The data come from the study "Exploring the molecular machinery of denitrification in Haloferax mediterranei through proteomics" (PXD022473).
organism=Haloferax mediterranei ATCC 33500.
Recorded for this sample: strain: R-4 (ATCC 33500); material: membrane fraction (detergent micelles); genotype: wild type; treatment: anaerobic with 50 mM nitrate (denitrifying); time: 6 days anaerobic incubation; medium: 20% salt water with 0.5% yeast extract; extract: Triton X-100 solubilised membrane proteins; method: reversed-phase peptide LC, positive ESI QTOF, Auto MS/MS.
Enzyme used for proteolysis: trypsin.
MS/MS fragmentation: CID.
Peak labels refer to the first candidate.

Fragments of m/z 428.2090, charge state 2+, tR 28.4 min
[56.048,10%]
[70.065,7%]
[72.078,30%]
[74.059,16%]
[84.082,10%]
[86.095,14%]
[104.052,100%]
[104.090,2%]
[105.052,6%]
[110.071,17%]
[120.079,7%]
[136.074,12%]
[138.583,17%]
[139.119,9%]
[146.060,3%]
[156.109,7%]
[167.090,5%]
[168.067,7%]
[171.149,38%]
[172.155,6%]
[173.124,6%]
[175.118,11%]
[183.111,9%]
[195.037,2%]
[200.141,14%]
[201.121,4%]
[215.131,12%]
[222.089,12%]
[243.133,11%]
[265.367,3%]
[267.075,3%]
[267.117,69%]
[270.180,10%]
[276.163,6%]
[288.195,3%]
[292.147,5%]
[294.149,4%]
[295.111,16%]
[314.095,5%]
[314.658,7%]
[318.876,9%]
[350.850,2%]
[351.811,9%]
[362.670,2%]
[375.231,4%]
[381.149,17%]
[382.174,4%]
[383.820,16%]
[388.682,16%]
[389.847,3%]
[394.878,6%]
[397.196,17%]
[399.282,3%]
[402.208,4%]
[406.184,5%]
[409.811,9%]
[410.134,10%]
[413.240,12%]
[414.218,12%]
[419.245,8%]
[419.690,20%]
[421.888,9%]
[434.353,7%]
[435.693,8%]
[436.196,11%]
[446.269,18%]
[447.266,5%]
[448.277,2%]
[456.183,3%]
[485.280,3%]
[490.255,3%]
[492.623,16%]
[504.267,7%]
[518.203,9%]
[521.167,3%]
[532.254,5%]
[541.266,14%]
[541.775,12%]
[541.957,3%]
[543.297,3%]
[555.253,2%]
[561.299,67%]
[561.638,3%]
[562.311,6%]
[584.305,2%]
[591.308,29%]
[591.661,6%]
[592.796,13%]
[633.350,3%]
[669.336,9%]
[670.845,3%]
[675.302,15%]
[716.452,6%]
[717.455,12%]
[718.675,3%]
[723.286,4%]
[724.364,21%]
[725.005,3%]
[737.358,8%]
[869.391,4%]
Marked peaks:
m/z 175.118: y1 +R
m/z 288.195: y2 +L
m/z 375.231: y3 +S
m/z 446.269: y4 +A
m/z 561.299: y5 +D
m/z 724.364: y6 +Y
m/z 295.111: b2 +MY
m/z 410.134: b3 +D
m/z 543.297: y5-H2O
m/z 267.117: a2
m/z 419.690: precursor-NH3 2+
m/z 86.095: Imm-L/I
m/z 104.052: Imm-M
m/z 136.074: Imm-Y
Ranked matches:
- MYDASLR, very high, 99%
Theoretical neutral mass: 854.3956 Da; Share of listed intensity explained: 34%; Bonds covered: 6 of 6; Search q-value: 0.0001; Species: Haloferax mediterranei; Order not shown by the fragments: none